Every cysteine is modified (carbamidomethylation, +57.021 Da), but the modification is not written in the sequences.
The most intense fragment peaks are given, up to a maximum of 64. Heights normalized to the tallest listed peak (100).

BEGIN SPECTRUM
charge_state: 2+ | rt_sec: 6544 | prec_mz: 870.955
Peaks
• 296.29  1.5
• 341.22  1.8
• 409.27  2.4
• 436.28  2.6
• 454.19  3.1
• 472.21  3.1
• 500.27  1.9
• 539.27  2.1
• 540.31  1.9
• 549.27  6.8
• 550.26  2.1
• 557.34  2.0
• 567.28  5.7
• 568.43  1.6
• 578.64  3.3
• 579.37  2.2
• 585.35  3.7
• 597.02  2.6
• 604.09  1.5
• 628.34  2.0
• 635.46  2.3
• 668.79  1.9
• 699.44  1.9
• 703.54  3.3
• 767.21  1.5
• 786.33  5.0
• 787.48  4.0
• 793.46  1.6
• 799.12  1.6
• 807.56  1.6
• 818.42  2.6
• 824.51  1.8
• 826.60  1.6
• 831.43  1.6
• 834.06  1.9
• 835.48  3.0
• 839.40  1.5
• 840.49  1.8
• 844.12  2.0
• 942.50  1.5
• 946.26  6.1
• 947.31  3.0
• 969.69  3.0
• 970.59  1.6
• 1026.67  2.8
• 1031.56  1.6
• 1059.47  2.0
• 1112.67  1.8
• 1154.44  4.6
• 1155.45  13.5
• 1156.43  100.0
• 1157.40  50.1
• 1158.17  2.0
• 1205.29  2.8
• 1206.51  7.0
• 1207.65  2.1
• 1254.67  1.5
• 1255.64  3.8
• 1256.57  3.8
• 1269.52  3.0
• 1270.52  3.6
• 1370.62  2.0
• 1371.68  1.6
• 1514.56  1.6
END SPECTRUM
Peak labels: 454.19: b5-H2O | 472.21: b5 | 567.28: b6-H2O | 568.43: b6-H2O M+1 | 578.64: y9(2+) | 585.35: b6 | 628.34: y4 | 635.46: y10(2+) | 786.33: y6 | 946.26: y7 | 947.31: y7 M+1 | 1156.43: y9 | 1157.40: y9 M+1 | 1269.52: y10
Candidates, best first: {"LLGSTIPLCSAQWER(+10)": 0.99}
Modified residues: a heavy SILAC label on R15; Calculated mass: 1739.8904 Da; Taxon: Homo sapiens; Order taken from the database: L1-T5, P7-L8, S10-A11, Q12-R15

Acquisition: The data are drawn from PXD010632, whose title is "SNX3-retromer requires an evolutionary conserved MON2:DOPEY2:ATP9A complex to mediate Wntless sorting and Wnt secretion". Derived from Homo sapiens. The sample: strain: RPE-1; material: cell lysate; extract: GFP nanotrap immunoprecipitation; silac channels: GFP (light), GFP-SNX3 (medium), GFP-SNX12 (heavy). The proteins were cleaved with trypsin. Acquisition: CID on LTQ Orbitrap Velos. Fragment masses are of low resolution, good to about 0.5 m/z.